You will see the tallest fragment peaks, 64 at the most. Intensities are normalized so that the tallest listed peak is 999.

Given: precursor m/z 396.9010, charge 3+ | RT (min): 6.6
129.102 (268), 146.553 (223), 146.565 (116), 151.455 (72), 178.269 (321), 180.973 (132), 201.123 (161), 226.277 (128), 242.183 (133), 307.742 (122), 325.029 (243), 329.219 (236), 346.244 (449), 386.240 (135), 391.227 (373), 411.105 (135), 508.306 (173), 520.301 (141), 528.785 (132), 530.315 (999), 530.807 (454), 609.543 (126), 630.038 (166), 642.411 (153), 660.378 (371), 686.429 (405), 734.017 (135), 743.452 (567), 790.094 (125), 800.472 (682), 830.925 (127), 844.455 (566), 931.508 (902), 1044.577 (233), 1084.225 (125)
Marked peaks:
129.102: y1-18
201.123: int LS
242.183: b2
329.219: b3
346.244: c3
391.227: precursor-17^3
520.301: y5
530.315: c10^2
530.807: y10^2
660.378: z6
686.429: c6
743.452: c7
800.472: c8
844.455: z8
931.508: c9
1044.577: z10
Best candidate: KLSSPRGGMKK
Certainty: near certain
Molecular formula: C50H93N17O14S
Theoretical neutral mass: 1187.6809 Da
Intensity explained: 71%
Bond coverage: 9 of 10
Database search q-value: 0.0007
Taxon: Homo sapiens
Measured neutral mass: 1187.681 Da

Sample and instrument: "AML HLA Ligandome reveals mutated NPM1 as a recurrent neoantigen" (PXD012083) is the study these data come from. Species sampled: Homo sapiens. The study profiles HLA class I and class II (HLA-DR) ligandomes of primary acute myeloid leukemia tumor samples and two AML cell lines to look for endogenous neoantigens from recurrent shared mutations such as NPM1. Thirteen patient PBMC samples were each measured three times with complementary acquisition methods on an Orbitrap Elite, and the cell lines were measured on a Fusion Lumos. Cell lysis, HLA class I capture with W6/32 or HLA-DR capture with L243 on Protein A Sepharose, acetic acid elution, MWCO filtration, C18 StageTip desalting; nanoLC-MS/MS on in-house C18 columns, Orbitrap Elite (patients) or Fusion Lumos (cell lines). Sample conditions: clinical group: acute myeloid leukemia; extract: HLA-bound peptides (immunoprecipitation). The workflow contained no protease digestion step. Fragmentation was carried out by EThcD.